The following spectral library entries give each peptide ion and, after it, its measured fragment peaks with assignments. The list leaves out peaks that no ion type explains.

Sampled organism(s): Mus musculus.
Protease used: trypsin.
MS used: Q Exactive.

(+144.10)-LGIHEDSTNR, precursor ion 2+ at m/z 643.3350
MZ:110.071 | I:247 | assignment:immonium H
MZ:112.087 | I:37 | assignment:immonium R-NH3
MZ:145.108 | I:315 | assignment:cleaved tag
MZ:158.092 | I:54 | assignment:y1-NH3+
MZ:175.119 | I:331 | assignment:y1+
MZ:230.198 | I:107 | assignment:a1+
MZ:239.114 | I:43 | assignment:internal HE-CO
MZ:249.098 | I:42 | assignment:internal HE-H2O
MZ:258.193 | I:116 | assignment:b1+
MZ:267.109 | I:148 | assignment:internal HE
MZ:272.136 | I:119 | assignment:y2-NH3+
MZ:289.162 | I:57 | assignment:y2+
MZ:308.172 | I:88 | assignment:internal GIH
MZ:315.215 | I:281 | assignment:b2+
MZ:364.125 | I:53 | assignment:internal HED-H2O
MZ:382.136 | I:125 | assignment:internal HED
MZ:390.209 | I:55 | assignment:y3+
MZ:400.304 | I:526 | assignment:a3+
MZ:405.217 | I:117 | assignment:b6++
MZ:428.299 | I:434 | assignment:b3+
MZ:429.689 | I:157 | assignment:y7++
MZ:437.214 | I:56 | assignment:internal GIHE
MZ:439.729 | I:31 | assignment:b7-H2O++
MZ:459.231 | I:63 | assignment:y4-H2O+
MZ:460.213 | I:55 | assignment:y4-NH3+
MZ:469.167 | I:31 | assignment:internal HEDS
MZ:477.242 | I:999 | assignment:y4+
MZ:537.364 | I:119 | assignment:a4+
MZ:565.359 | I:121 | assignment:b4+
MZ:575.243 | I:59 | assignment:y5-NH3+
MZ:592.269 | I:339 | assignment:y5+
MZ:634.329 | I:52 | assignment:prec-H2O++
MZ:634.823 | I:32 | assignment:prec-NH3++
MZ:694.401 | I:59 | assignment:b5+
MZ:703.301 | I:45 | assignment:y6-H2O+
MZ:704.290 | I:41 | assignment:y6-NH3+
MZ:721.312 | I:371 | assignment:y6+
MZ:809.429 | I:119 | assignment:b6+
MZ:840.360 | I:37 | assignment:y7-H2O+
MZ:841.346 | I:101 | assignment:y7-NH3+
MZ:858.370 | I:705 | assignment:y7+
MZ:971.454 | I:100 | assignment:y8+
MZ:1010.468 | I:32 | assignment:y9-H2O+
MZ:1011.453 | I:65 | assignment:y9-NH3+
MZ:1028.476 | I:568 | assignment:y9+
ID confidence: almost certain, 99%

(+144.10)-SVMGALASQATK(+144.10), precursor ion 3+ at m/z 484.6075
MZ:101.071 | I:32 | assignment:immonium Q
MZ:145.108 | I:105 | assignment:cleaved tag
MZ:159.077 | I:30 | assignment:internal AS
MZ:216.098 | I:93 | assignment:internal SQ
MZ:232.141 | I:65 | assignment:b1+
MZ:269.124 | I:25 | assignment:internal ASQ-H2O
MZ:287.135 | I:30 | assignment:internal ASQ
MZ:287.177 | I:57 | assignment:y4-H2O++
MZ:291.214 | I:319 | assignment:y1+
MZ:303.215 | I:50 | assignment:a2+
MZ:331.209 | I:112 | assignment:b2+
MZ:374.253 | I:30 | assignment:y2-H2O+
MZ:392.262 | I:451 | assignment:y2+
MZ:434.255 | I:41 | assignment:a3+
MZ:445.289 | I:55 | assignment:y3-H2O+
MZ:462.250 | I:119 | assignment:b3+
MZ:463.299 | I:407 | assignment:y3+
MZ:519.272 | I:473 | assignment:b4+
MZ:562.313 | I:126 | assignment:a5+
MZ:573.347 | I:32 | assignment:y4-H2O+
MZ:574.331 | I:169 | assignment:y4-NH3+
MZ:590.309 | I:999 | assignment:b5+
MZ:591.360 | I:44 | assignment:y4+
MZ:660.382 | I:28 | assignment:y5-H2O+
MZ:675.399 | I:47 | assignment:a6+
MZ:678.390 | I:114 | assignment:y5+
MZ:703.393 | I:343 | assignment:b6+
MZ:731.419 | I:34 | assignment:y6-H2O+
MZ:749.424 | I:32 | assignment:y6+
MZ:774.430 | I:50 | assignment:b7+
ID confidence: almost certain, 99%

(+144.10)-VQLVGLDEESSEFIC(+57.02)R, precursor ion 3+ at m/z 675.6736
MZ:102.055 | I:298 | assignment:immonium E
MZ:120.081 | I:393 | assignment:immonium F
MZ:145.108 | I:383 | assignment:cleaved tag
MZ:175.119 | I:666 | assignment:y1+
MZ:286.139 | I:190 | assignment:internal GLD
MZ:318.122 | I:182 | assignment:y2-NH3+
MZ:335.149 | I:332 | assignment:y2+
MZ:372.236 | I:654 | assignment:b2+
MZ:448.233 | I:304 | assignment:y3+
MZ:457.326 | I:218 | assignment:a3+
MZ:485.320 | I:999 | assignment:b3+
MZ:584.389 | I:574 | assignment:b4+
MZ:595.304 | I:533 | assignment:y4+
MZ:641.410 | I:714 | assignment:b5+
MZ:724.347 | I:347 | assignment:y5+
MZ:754.492 | I:139 | assignment:b6+
MZ:811.375 | I:387 | assignment:y6+
MZ:869.522 | I:303 | assignment:b7+
MZ:898.409 | I:595 | assignment:y7+
MZ:998.560 | I:147 | assignment:b8+
MZ:1027.453 | I:153 | assignment:y8+
ID confidence: almost certain, 99%

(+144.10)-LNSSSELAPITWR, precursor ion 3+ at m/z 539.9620
MZ:102.055 | I:86 | assignment:immonium E
MZ:145.108 | I:101 | assignment:cleaved tag
MZ:158.092 | I:62 | assignment:y1-NH3+
MZ:159.092 | I:51 | assignment:immonium W
MZ:175.119 | I:293 | assignment:y1+
MZ:183.149 | I:207 | assignment:internal PI-CO
MZ:211.144 | I:85 | assignment:internal PI
MZ:230.198 | I:51 | assignment:a1+
MZ:258.193 | I:126 | assignment:b1+
MZ:260.140 | I:46 | assignment:internal TW-CO
MZ:288.134 | I:70 | assignment:internal TW
MZ:312.192 | I:61 | assignment:internal PIT
MZ:336.695 | I:164 | assignment:y5++
MZ:344.171 | I:55 | assignment:y2-NH3+
MZ:361.199 | I:49 | assignment:y2+
MZ:372.236 | I:56 | assignment:b2+
MZ:441.258 | I:58 | assignment:b3-H2O+
MZ:445.219 | I:58 | assignment:y3-NH3+
MZ:459.268 | I:75 | assignment:b3+
MZ:462.246 | I:323 | assignment:y3+
MZ:528.290 | I:95 | assignment:b4-H2O+
MZ:546.301 | I:112 | assignment:b4+
MZ:575.330 | I:229 | assignment:y4+
MZ:615.323 | I:217 | assignment:b5-H2O+
MZ:633.332 | I:112 | assignment:b5+
MZ:655.357 | I:61 | assignment:y5-NH3+
MZ:672.383 | I:999 | assignment:y5+
MZ:734.381 | I:105 | assignment:a6+
MZ:743.421 | I:174 | assignment:y6+
MZ:744.364 | I:276 | assignment:b6-H2O+
MZ:762.375 | I:648 | assignment:b6+
MZ:856.505 | I:61 | assignment:y7+
MZ:875.460 | I:122 | assignment:b7+
ID confidence: almost certain, 99%